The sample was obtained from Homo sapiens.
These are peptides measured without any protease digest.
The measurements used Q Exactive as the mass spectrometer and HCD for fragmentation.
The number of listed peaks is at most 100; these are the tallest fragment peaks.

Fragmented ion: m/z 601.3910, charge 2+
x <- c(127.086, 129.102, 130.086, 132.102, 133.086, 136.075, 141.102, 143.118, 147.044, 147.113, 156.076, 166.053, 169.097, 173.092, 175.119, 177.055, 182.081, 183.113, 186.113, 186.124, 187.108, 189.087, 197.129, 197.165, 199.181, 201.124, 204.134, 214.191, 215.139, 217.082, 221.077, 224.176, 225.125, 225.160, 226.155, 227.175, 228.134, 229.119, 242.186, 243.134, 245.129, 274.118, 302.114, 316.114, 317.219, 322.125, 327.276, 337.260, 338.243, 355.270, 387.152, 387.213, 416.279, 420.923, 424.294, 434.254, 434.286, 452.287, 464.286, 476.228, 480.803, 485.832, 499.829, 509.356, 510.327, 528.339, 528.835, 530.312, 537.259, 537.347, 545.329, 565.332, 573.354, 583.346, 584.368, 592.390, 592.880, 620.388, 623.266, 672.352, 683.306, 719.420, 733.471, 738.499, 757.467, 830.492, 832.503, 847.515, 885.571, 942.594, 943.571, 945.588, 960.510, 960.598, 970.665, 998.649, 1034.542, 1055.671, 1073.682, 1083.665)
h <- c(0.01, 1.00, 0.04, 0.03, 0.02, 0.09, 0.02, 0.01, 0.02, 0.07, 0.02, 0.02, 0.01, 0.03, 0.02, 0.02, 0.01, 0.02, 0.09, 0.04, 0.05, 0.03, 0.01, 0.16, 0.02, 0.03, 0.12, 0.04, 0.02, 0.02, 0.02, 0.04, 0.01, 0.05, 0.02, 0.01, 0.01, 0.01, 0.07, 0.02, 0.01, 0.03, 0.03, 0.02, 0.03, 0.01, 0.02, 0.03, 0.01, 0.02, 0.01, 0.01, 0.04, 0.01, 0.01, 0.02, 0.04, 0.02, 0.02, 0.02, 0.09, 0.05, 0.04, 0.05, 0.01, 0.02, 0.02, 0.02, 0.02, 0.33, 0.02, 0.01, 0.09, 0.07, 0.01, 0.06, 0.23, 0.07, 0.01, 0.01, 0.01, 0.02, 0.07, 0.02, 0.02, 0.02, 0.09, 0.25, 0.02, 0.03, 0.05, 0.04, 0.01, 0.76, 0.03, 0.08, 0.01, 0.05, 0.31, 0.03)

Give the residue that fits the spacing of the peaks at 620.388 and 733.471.
The separation is 113.083, consistent with leucine or isoleucine (L/I) at residue mass 113.084.

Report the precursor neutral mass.
Take the m/z, subtract 1.00728, multiply what remains by 2, and you get 1200.767 Da.

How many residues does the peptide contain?
A total of 10 residues.

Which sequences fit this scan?
- KILNLRFLGK	0.99

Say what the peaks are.
129.102 y1-H2O, 960.598 y8, 537.347 y9++, 1073.682 y9, 847.515 y7, 592.880 prec-NH3++, 204.134 y2, 480.803 y8++, 998.649 b8, 733.471 y6, 620.388 y5, 242.186 b2, 147.113 y1, 592.390 prec-H2O++, 187.108 y2-NH3, 1055.671 b9, 225.160 b2-NH3, 943.571 y8-NH3, 499.829 b8++, 224.176 b2-H2O, 130.086 y1-NH3, 186.124 y2-H2O, 214.191 a2, 434.286 b7-H2O++, 337.260 b3-H2O, 317.219 y3, 355.270 b3, 327.276 a3, 464.286 y4, 528.835 y9-NH3++, 830.492 y7-NH3, 452.287 b4-NH3, 885.571 b7, 199.181 internal IL-CO, 528.339 b9++, 738.499 b6, 227.175 internal IL, 228.134 internal LN, 338.243 b3-NH3

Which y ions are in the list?
y1, y2, y3, y4, y5, y6, y7, y8 and y9.

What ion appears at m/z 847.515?
m/z 847.515 is assigned as y7, that is, the last 7 residues (NLRFLGK), charge 1+.

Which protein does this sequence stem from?
Transcription elongation factor SPT5 (SUPT5H, O00267), residues 1074 to 1083.